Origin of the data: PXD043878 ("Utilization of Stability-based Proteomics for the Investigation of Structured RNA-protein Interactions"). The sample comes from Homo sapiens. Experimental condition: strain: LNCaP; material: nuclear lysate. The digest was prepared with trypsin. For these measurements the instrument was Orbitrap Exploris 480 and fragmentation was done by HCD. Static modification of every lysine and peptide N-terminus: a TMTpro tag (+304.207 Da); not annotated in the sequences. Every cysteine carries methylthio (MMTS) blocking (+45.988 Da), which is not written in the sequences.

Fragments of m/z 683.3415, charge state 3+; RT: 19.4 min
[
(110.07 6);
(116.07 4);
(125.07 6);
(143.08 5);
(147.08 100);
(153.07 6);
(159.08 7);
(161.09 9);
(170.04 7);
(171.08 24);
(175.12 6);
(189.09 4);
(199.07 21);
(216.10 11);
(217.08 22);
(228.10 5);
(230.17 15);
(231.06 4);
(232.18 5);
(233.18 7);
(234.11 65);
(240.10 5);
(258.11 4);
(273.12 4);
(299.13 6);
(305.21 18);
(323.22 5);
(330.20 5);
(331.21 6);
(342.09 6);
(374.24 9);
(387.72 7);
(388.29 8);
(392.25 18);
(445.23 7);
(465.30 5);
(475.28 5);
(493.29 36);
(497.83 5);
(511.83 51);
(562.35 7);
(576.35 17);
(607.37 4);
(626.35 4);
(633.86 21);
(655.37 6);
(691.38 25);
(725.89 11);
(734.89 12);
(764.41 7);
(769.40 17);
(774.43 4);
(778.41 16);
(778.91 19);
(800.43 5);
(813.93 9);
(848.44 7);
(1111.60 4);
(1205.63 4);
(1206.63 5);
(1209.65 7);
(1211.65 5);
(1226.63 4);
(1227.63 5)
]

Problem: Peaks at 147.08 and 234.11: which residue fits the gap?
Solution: The two peaks differ by 87.03; this matches serine (S), residue mass 87.03.

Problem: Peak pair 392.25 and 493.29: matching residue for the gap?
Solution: The gap amounts to 101.04; the matching residue is threonine (T) at residue mass 101.05.

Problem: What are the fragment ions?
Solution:
mz,ion
147.08,y1
159.08,int(SA)
161.09,int(ST-CO)
171.08,int(ST-H2O)
189.09,int(ST)
216.10,y2-H2O
217.08,y2-NH3
231.06,int(DD)
234.11,y2
305.21,whole tag
392.25,b1
465.30,a2
475.28,b2-H2O
493.29,b2
511.83,b4^2
562.35,a3
576.35,b5^2
633.86,b6^2
691.38,b7^2
725.89,b8-H2O^2
734.89,b8^2
769.40,b9-H2O^2
774.43,int(PKED)
778.41,b9^2
778.91,b9^2 13C
813.93,b10^2
848.44,b11-H2O^2

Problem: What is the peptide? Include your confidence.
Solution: STPKEDDSSASTSQ, 0.99

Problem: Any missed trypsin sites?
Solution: Uncut after K4; total 1.